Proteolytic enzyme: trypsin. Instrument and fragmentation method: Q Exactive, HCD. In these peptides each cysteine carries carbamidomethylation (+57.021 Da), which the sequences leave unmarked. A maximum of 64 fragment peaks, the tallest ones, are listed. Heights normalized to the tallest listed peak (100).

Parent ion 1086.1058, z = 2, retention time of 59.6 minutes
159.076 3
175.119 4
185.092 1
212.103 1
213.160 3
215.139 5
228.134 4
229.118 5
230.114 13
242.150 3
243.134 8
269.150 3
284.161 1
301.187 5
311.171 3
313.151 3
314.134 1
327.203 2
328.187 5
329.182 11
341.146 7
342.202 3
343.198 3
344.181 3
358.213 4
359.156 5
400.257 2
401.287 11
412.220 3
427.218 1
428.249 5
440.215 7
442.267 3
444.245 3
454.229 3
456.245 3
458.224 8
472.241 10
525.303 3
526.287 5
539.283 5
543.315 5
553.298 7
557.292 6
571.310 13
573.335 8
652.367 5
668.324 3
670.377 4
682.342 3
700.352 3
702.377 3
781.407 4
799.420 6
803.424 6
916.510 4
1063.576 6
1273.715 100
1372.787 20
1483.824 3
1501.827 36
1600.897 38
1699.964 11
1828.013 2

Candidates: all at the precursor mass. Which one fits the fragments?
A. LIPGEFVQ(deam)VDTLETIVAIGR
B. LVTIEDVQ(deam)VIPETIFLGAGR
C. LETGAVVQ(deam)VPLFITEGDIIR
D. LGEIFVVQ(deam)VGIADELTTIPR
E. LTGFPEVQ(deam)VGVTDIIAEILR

Candidate C. Matched ions (b and y): 1 for A, 2 for B, 19 for C, 1 for D and 3 for E.

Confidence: 99%
Fragment ions:
internal TG: 159.08
y1: 175.12
internal TGA-H2O: 212.10
a2: 215.14
internal GAV: 228.13
internal VQ(deam): 229.12
internal TGA: 230.11
b2: 243.13
internal GAVV: 327.20
internal VVQ(deam): 328.19
internal TGAV: 329.18
internal DII: 342.20
b3: 344.18
internal PLF: 358.21
internal ETGA: 359.16
y3: 401.29
a5: 444.25
b5-H2O: 454.23
b5: 472.24
a6: 543.32
b6-H2O: 553.30
b6: 571.31
y5: 573.34
b7-H2O: 652.37
b7: 670.38
y6: 702.38
b8-H2O: 781.41
b8: 799.42
y7: 803.42
y8: 916.51
y9: 1063.58
y11: 1273.72
y12: 1372.79
y13-H2O: 1483.82
y13: 1501.83
y14: 1600.90
y15: 1699.96
y17: 1828.01